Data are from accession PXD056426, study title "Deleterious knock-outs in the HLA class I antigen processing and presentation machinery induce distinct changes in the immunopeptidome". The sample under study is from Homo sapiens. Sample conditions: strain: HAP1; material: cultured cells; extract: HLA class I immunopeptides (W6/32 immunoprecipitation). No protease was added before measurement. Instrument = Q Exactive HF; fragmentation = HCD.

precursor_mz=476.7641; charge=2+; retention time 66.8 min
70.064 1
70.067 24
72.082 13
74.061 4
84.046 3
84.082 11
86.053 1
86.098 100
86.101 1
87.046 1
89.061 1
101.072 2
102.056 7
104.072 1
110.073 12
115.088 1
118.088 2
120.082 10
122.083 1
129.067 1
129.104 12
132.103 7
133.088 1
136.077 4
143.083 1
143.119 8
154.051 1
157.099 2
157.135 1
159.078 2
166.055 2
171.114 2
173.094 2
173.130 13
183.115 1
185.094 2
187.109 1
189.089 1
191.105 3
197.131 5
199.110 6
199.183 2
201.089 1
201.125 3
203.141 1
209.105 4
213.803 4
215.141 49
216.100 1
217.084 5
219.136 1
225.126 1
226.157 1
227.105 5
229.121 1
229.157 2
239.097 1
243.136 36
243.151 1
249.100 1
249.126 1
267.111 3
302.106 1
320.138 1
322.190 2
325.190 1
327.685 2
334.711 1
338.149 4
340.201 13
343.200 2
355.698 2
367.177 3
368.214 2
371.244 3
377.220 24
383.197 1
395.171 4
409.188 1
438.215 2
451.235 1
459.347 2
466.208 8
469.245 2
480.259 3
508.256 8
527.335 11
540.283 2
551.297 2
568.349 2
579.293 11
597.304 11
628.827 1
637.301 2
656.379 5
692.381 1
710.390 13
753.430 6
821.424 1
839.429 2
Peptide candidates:
1. LELGAEHAL (0.99)
Chemical formula: C42H69N11O14
Theoretical neutral mass: 951.5025 Da
Precursor mass error: +11.6 ppm
Intensity explained: 55%
Protein match: RCC1 domain-containing protein 1 (RCCD1, A6NED2)
Taxon: Homo sapiens
Measured neutral mass: 951.514 Da
Fragment matches: L/I immonium at 86.098, a2 at 215.141, b2 at 243.136, y3 at 340.201, y7 at 710.390, H immonium at 110.073, y6-H2O at 579.293, y6 at 597.304, int. LG-CO at 143.119, y1 at 132.103, E immonium at 102.056, int. HA at 209.105, int. GAEH at 395.171, int. AEH at 338.149, int. EH at 267.111, E-H2O immonium at 84.046, int. LG at 171.114, int. GA-CO at 101.072, y4 at 469.245, y5 at 540.283, y8 at 839.429, y7²⁺ at 355.698, y3-H2O at 322.190, int. AE-CO at 173.094, int. GA at 129.067, int. AEHA at 409.188, int. EH-H2O at 249.100, y2 at 203.141, y4-H2O at 451.235, int. AEH-H2O at 320.138, y7-H2O at 692.381, int. AE at 201.089, b2-H2O at 225.126, b8 at 821.424